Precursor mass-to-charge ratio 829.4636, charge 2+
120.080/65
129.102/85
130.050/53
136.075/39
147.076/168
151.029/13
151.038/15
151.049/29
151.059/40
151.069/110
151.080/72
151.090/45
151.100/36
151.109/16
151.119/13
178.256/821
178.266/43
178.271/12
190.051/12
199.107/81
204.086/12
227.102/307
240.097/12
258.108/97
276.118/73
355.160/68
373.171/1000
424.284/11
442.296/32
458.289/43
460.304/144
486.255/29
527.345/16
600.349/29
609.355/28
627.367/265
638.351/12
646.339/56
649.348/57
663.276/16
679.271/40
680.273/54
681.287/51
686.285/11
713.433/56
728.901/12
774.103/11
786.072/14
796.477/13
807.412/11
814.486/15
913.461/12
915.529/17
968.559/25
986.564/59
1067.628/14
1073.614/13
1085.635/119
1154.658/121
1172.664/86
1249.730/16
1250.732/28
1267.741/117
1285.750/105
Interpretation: LKTWALTTAVSIPEQ
Match confidence: very strong, 99%
Mods: none; Calculated monoisotopic mass: 1656.9087 Da; Precursor error: +2.4 ppm; Explained intensity: 52%; Cleavages seen: 10 of 14; Protein: Immunoglobulin superfamily containing leucine-rich repeat protein (ISLR, O14498); Location: 191-205; Measured neutral mass: 1656.913 Da; Residues whose order the peaks leave open: L1-A5
Interpreted peaks: [(130.050, "y1-NH3+"), (147.076, "y1+"), (199.107, "int PE-CO"), (227.102, "int PE"), (258.108, "y2-H2O+"), (276.118, "y2+"), (355.160, "y3-H2O+"), (373.171, "y3+"), (486.255, "y4+"), (600.349, "b5+"), (713.433, "b6+"), (796.477, "b7-H2O+"), (814.486, "b7+"), (915.529, "b8+"), (968.559, "b9-H2O+"), (986.564, "b9+"), (1067.628, "b10-H2O+"), (1085.635, "b10+"), (1154.658, "b11-H2O+"), (1172.664, "b11+"), (1267.741, "b12-H2O+"), (1285.750, "b12+")]

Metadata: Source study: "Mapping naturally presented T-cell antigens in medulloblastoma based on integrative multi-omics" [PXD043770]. Sample source (organism): Homo sapiens. Sample conditions: material: brain tumor tissue; clinical group: medulloblastoma; extract: HLA class II immunoprecipitation (Tü39 and L243). The peptides were analyzed without enzymatic digestion. MS2 spectra: HCD, acquired on Orbitrap Fusion Lumos.